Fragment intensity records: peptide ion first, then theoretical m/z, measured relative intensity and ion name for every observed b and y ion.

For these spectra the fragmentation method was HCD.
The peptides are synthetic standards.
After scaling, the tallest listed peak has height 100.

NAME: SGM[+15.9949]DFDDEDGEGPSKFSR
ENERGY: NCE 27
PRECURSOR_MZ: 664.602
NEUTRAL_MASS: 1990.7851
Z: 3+
m/z | Abundance | assignment
----- | ----- | -----
145.06 | 3 | b2
175.12 | 2 | y1
262.15 | 3 | y2
292.10 | 10 | b3
361.20 | 3 | y6++
389.71 | 15 | y7++
407.12 | 13 | b4
409.22 | 7 | y3
454.24 | 1 | y8++
482.75 | 16 | y9++
537.31 | 1 | y4
540.26 | 11 | y10++
554.19 | 4 | b5
604.78 | 13 | y11++
624.35 | 1 | y5
662.29 | 27 | y12++
669.22 | 2 | b6
719.81 | 71 | y13++
721.40 | 6 | y6
778.42 | 14 | y7
793.34 | 59 | y14++
850.86 | 100 | y15++
907.46 | 2 | y8
924.37 | 9 | y16++
952.88 | 2 | y17++
964.48 | 9 | y9
1079.51 | 4 | y10
//

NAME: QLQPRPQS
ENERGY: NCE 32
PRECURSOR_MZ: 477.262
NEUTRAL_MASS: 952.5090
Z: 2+
m/z | Abundance | assignment
----- | ----- | -----
106.05 | 2 | y1
242.15 | 10 | b2
292.66 | 3 | y5++
331.16 | 7 | y3
370.21 | 5 | b3
424.74 | 3 | b7++
487.26 | 5 | y4
584.32 | 100 | y5
712.37 | 43 | y6
825.46 | 5 | y7
//

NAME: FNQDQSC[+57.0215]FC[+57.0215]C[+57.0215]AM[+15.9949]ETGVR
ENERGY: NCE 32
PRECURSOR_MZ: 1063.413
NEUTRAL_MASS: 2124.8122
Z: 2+
m/z | Abundance | assignment
----- | ----- | -----
175.12 | 73 | y1
262.12 | 94 | b2
274.19 | 15 | y2
331.21 | 89 | y3
390.18 | 42 | b3
432.26 | 92 | y4
505.20 | 54 | b4
561.30 | 70 | y5
633.26 | 17 | b5
708.33 | 43 | y6
720.29 | 10 | b6
779.37 | 50 | y7
932.86 | 6 | y15++
939.40 | 67 | y8
1099.43 | 100 | y9
1246.50 | 80 | y10
1406.53 | 60 | y11
1493.56 | 77 | y12
1621.62 | 19 | y13
1736.65 | 20 | y14
//

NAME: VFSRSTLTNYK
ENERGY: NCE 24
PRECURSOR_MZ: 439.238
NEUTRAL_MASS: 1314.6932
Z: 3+
m/z | Abundance | assignment
----- | ----- | -----
147.11 | 2 | y1
247.14 | 4 | b2
310.18 | 3 | y2
424.22 | 1 | y3
525.27 | 5 | y4
535.29 | 75 | y9++
608.82 | 100 | y10++
638.35 | 1 | y5
678.36 | 2 | b6
//

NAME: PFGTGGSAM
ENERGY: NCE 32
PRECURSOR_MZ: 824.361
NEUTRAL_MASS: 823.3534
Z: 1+
m/z | Abundance | assignment
----- | ----- | -----
150.06 | 13 | y1
221.10 | 18 | y2
245.13 | 86 | b2
302.15 | 100 | b3
308.13 | 10 | y3
365.15 | 7 | y4
403.20 | 75 | b4
422.17 | 16 | y5
460.22 | 21 | b5
517.24 | 16 | b6
523.22 | 23 | y6
580.24 | 45 | y7
604.27 | 33 | b7
675.31 | 31 | b8
727.31 | 25 | y8
//

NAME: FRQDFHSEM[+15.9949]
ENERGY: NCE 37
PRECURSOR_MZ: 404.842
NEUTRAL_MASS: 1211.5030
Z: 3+
m/z | Abundance | assignment
----- | ----- | -----
166.05 | 9 | y1
216.62 | 2 | b3++
274.13 | 7 | b4++
304.18 | 24 | b2
416.20 | 15 | b6++
432.24 | 11 | b3
459.71 | 11 | b7++
524.24 | 1 | b8++
547.26 | 100 | b4
694.33 | 29 | b5
831.39 | 1 | b6
//

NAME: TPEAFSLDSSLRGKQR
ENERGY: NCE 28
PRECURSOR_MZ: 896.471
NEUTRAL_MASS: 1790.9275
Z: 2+
m/z | Abundance | assignment
----- | ----- | -----
175.12 | 42 | y1
199.11 | 5 | b2
303.18 | 6 | y2
328.15 | 7 | b3
399.19 | 11 | b4
431.27 | 4 | y3
466.28 | 67 | y8++
488.29 | 14 | y4
523.79 | 4 | y9++
546.26 | 7 | b5
580.33 | 5 | y10++
623.85 | 7 | y11++
633.29 | 7 | b6
697.38 | 7 | y12++
732.90 | 61 | y13++
746.37 | 6 | b7
797.42 | 40 | y14++
845.95 | 20 | y15++
861.40 | 64 | b8
931.54 | 100 | y8
1046.57 | 6 | y9
1617.82 | 9 | b15
//